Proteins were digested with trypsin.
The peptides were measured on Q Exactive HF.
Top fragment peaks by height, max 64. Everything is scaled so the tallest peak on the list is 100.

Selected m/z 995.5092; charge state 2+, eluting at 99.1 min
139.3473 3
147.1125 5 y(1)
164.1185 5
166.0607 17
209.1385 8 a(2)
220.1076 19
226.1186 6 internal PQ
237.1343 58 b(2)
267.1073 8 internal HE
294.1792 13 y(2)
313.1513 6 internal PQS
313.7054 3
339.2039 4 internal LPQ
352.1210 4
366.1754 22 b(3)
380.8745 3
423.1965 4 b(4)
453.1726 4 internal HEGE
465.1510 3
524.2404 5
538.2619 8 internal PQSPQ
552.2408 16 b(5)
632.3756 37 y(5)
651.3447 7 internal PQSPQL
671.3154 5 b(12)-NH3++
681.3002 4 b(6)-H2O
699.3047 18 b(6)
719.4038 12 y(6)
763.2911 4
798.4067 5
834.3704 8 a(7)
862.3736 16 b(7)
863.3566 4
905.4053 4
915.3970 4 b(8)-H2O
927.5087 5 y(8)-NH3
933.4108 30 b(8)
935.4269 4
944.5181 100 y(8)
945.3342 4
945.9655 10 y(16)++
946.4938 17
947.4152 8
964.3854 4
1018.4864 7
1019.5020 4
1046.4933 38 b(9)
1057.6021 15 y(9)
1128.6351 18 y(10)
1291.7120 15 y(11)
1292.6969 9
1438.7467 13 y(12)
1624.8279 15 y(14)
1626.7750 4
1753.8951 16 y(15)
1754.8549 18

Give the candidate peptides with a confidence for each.
VHEGEFYALPQSPQLFK
Estimated confidence: firm

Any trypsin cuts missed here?
Missed sites: 0.

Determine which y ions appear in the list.
y1, y2, y5, y6, y8, y9, y10, y11, y12, y14, y15 and y16.

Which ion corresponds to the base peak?
The ion y(8) gives the peak at m/z 944.5181; it corresponds to the last 8 residues (PQSPQLFK), charge 1+.